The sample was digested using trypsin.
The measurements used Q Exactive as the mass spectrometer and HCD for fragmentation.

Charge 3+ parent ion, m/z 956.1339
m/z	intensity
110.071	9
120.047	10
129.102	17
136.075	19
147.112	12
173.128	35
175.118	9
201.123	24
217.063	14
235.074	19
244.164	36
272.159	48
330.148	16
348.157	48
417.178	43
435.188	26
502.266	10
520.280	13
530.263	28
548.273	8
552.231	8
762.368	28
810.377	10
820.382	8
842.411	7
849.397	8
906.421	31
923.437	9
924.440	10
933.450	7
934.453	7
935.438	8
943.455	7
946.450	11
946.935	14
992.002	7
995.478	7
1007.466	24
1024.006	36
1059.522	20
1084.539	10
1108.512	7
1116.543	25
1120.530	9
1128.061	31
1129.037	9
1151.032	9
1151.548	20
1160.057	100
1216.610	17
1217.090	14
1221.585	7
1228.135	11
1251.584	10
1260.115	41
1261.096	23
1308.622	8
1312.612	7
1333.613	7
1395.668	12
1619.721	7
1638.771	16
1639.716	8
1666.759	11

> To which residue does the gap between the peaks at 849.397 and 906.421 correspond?
The residue matching the gap of 57.024 is glycine (G), residue mass 57.021.

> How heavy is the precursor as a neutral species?
2865.380 Da, i.e. (m/z − 1.00728) × 3.

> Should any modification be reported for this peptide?
Yes, specifically oxidation on M3 and oxidation on M25.

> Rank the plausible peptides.
SLM(+15.99)SISNAGSGLLSHSSTLTGSPIM(+15.99)EEK, probability 99%

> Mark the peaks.
1160.057 → y23^2
272.159 → internal LTG
348.157 → b3
417.178 → b4-18
1260.115 → y25^2
1024.006 → y20^2
173.128 → a2
906.421 → y8
1128.061 → y23-64^2
530.263 → b5-18
762.368 → y6
435.188 → b4
1116.543 → y22^2
1007.466 → y9
201.123 → b2
1151.548 → y23-17^2
1059.522 → y21^2
235.074 → internal M(+15.99)S
129.102 → y1-18
1216.610 → y24^2
330.148 → b3-18
217.063 → internal M(+15.99)S-18
520.280 → a5
147.112 → y1
1395.668 → y13
1084.539 → y22-64^2
1251.584 → y25-17^2
810.377 → y15^2
110.071 → H immonium
849.397 → y7
820.382 → b8
552.231 → y4
548.273 → b5
1308.622 → y12
992.002 → y20-64^2
1221.585 → y11
943.455 → y18-17^2
995.478 → y19^2
1333.613 → y26^2

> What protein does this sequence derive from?
Angiomotin (AMOT, Q4VCS5), residues 787 to 814.

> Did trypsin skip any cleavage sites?
Missed cleavages: none.

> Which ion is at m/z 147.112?
At m/z 147.112 the ion is y1, which denotes the last residue (K), charge 1+.

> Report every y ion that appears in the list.
y1, y4, y6, y7, y8, y9, y11, y12, y13, y15, y19, y20, y21, y22, y23, y24, y25 and y26.